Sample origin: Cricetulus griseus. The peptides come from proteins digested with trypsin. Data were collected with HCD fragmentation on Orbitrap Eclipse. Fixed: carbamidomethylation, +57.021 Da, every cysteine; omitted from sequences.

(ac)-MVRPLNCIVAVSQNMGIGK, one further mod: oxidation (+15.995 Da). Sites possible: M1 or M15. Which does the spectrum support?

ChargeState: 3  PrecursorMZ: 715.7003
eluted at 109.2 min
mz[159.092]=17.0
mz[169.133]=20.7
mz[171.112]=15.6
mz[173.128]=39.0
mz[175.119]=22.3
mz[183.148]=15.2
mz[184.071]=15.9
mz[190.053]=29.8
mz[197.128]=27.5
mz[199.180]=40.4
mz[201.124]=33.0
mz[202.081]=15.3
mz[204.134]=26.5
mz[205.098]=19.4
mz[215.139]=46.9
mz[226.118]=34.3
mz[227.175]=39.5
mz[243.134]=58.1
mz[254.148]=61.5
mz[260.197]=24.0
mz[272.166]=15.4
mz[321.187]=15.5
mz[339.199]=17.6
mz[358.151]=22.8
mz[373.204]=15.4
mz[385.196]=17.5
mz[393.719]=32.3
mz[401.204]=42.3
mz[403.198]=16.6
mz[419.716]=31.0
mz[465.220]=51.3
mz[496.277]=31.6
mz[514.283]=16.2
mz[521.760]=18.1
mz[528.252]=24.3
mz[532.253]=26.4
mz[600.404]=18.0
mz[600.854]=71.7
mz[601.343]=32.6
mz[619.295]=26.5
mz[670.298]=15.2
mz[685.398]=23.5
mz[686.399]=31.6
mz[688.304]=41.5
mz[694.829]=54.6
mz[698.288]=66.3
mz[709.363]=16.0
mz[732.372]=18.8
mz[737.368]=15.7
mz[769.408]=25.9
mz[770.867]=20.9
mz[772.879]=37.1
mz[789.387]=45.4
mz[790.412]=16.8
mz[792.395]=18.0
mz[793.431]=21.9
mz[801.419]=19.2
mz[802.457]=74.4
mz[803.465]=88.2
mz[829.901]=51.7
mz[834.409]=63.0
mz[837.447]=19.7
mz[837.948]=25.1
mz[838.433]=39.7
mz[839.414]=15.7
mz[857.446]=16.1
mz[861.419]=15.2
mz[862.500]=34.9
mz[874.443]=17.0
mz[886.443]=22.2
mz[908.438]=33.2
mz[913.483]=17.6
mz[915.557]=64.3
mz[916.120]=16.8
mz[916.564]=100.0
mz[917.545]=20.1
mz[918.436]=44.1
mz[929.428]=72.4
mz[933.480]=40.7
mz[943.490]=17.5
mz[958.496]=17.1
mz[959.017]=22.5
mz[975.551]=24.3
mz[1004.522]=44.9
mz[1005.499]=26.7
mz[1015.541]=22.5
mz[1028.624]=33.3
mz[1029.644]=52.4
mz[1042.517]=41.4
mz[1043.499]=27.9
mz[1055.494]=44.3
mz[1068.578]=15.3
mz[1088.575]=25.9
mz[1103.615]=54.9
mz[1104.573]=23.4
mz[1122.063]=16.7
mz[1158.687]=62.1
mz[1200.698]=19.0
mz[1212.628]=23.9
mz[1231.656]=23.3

The modification is assigned to M1: (ac)-M(ox)VRPLNCIVAVSQNMGIGK. The ions b_7++ at 465.220, y_8+ at 834.409 and b_7+ at 929.428 fit M1 and not M15.

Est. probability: 99%
Ion assignments:
190.053,b_1+
204.134,y_2+
465.220,b_7++
521.760,b_8++
737.368,y_14-NH3++
769.408,b_6+
834.409,y_8+
886.443,b_15++
929.428,b_7+
933.480,y_9+
1004.522,y_10+
1042.517,b_8+
1212.628,b_10+
Probably mixed in: LSDSTLKETLLNGVGYLHEGLSPMER, 4+, precursor 715.62. Ions: y_1+ 175.119, b_2+ 201.124, y_4+ 532.253, y_6+ 732.372, y_7+ 789.387, y_8+ 918.436, y_9+ 1055.494